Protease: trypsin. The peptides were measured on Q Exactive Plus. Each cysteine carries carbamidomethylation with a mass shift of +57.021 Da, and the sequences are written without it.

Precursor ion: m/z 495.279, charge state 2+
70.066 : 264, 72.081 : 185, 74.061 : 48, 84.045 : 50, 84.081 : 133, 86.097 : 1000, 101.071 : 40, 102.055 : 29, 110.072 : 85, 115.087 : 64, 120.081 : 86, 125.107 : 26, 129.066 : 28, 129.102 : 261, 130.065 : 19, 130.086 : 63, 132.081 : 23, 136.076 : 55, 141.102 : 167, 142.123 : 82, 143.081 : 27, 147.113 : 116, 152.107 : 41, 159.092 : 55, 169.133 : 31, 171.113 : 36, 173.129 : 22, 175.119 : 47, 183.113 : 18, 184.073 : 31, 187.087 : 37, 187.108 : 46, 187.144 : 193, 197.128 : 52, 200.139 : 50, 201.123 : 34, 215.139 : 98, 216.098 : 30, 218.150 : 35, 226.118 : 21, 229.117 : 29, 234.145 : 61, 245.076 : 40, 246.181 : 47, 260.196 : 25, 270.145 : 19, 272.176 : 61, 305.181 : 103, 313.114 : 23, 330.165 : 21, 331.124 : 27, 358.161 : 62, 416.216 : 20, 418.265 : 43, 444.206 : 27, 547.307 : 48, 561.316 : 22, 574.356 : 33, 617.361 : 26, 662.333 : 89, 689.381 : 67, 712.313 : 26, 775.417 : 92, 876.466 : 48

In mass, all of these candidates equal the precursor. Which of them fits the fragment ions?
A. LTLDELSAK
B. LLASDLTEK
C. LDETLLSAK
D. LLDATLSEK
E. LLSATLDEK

The answer is LTLDELSAK, option A.

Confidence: 0.99
Interpreted peaks:
- 86.097: imm L/I
- 129.102: y1-H2O
- 187.144: a2
- 84.081: imm K-NH3
- 147.113: y1
- 305.181: y3
- 215.139: b2
- 775.417: y7
- 662.333: y6
- 130.086: y1-NH3
- 358.161: internal LDE
- 197.128: b2-H2O
- 84.045: imm E-H2O
- 200.139: y2-H2O
- 547.307: y5
- 876.466: y8
- 74.061: imm T
- 418.265: y4
- 245.076: internal DE
- 218.150: y2
- 201.123: y2-NH3
- 102.055: imm E
- 229.117: internal LD
- 330.165: internal TLD